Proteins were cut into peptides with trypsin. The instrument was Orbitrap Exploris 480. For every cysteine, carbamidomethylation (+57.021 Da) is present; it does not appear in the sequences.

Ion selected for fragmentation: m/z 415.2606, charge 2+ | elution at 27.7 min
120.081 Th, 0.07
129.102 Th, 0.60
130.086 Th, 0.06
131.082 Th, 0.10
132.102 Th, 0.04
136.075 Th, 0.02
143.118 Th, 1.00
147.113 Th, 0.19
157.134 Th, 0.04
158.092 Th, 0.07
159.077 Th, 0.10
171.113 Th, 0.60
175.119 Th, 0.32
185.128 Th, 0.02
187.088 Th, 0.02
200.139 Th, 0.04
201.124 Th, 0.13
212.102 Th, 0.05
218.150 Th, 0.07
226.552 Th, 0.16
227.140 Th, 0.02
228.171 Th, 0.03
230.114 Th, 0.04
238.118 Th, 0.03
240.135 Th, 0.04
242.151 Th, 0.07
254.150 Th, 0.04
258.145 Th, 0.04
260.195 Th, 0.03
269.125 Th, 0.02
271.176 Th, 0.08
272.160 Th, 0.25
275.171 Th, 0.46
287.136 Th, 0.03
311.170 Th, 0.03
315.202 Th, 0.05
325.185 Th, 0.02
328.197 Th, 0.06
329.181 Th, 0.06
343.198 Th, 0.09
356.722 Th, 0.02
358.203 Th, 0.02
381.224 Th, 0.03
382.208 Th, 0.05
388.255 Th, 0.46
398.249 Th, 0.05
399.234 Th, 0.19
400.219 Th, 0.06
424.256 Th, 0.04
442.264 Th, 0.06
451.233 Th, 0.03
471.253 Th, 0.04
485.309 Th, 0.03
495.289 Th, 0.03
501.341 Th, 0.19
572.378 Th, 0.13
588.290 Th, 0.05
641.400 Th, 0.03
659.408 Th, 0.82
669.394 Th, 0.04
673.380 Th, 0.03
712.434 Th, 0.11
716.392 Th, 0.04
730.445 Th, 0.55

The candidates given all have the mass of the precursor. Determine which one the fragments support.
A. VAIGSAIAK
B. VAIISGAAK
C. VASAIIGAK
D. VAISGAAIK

C (VASAIIGAK).

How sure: 0.99
Marked peaks: y(1)-18 at 129.102, y(1)-17 at 130.086, int. AS-28 at 131.082, a(2) at 143.118, y(1) at 147.113, int. AI-28 at 157.134, int. AS at 159.077, b(2) at 171.113, int. AI at 185.128, y(2)-18 at 200.139, y(2)-17 at 201.124, int. ASA-18 at 212.102, y(2) at 218.150, int. ASA at 230.114, b(3)-18 at 240.135, int. IGA at 242.151, int. SAI-18 at 254.150, b(3) at 258.145, int. SAI at 272.160, y(3) at 275.171, b(4)-18 at 311.170, b(4) at 329.181, int. ASAI at 343.198, y(8)-18^2+ at 356.722, y(4) at 388.255, b(5)-18 at 424.256, b(5) at 442.264, y(5) at 501.341, y(6) at 572.378, y(7)-18 at 641.400, y(7) at 659.408, y(8)-18 at 712.434, y(8) at 730.445